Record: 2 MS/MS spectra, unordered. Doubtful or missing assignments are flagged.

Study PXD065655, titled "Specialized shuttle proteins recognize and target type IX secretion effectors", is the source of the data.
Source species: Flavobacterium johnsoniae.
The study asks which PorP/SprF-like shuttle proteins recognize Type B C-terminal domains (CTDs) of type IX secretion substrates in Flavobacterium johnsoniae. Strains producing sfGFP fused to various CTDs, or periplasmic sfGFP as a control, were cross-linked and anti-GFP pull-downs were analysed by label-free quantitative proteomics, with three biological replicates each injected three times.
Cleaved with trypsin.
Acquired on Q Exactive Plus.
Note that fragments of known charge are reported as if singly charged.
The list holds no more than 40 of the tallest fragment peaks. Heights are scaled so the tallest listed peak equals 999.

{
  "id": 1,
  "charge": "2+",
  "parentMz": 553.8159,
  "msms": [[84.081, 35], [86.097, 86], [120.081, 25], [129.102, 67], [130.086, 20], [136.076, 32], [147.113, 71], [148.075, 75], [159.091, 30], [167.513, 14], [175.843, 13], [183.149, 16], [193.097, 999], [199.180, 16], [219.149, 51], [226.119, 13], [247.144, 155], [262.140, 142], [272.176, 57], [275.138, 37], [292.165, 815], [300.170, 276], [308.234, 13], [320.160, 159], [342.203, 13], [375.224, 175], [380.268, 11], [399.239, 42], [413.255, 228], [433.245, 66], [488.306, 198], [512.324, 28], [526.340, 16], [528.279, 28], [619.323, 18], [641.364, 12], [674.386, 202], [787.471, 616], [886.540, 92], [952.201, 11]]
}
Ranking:
1. [Carbamidomethyl]-YVLWLIDK, about even
2. [Carbamidomethyl]-YVLWIIDK, about even
Labelled peaks (top candidate): 147.113 = y1 +K | 262.140 = y2 +D | 375.224 = y3 +I | 488.306 = y4 +L | 674.386 = y5 +W | 787.471 = y6 +L | 886.540 = y7 +V | 320.160 = b2 +[Carbamidomethyl]-YV | 433.245 = b3 +L | 619.323 = b4 +W | 129.102 = y1-H2O | 130.086 = y1-NH3 | 193.097 = a1 | 292.165 = a2 | 272.176 = LW-CO internal | 300.170 = LW internal | 342.203 = LID internal | 399.239 = VLW internal | 413.255 = LWL internal | 512.324 = VLWL internal | 526.340 = LWLI internal | 528.279 = WLID internal | 84.081 = immonium K-NH3 | 86.097 = immonium L/I | 136.076 = immonium Y | 159.091 = immonium W

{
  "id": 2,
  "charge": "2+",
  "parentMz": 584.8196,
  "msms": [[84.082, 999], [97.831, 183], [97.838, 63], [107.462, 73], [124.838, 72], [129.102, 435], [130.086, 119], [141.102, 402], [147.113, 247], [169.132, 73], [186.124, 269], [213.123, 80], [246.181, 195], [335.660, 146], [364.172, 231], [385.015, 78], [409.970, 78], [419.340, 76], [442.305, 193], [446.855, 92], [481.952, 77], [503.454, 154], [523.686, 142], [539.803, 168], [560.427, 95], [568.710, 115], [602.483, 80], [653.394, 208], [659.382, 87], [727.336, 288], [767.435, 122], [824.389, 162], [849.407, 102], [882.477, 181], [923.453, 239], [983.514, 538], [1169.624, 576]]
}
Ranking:
1. [Carbamidomethyl]-KTDNPNPVVK, about even
2. K[Carbamidomethyl]TDNPNPVVK, less likely
Labelled peaks (top candidate): 147.113 = y1 +K | 246.181 = y2 +V | 442.305 = y4 +PV | 653.394 = y6 +PN | 767.435 = y7 +N | 983.514 = y9 +TD | 186.124 = b1 +[Carbamidomethyl]-K | 727.336 = b6 | 364.172 = b6^2 | 824.389 = b7 +P | 923.453 = b8 +V | 129.102 = y1-H2O | 130.086 = y1-NH3 | 84.082 = immonium K-NH3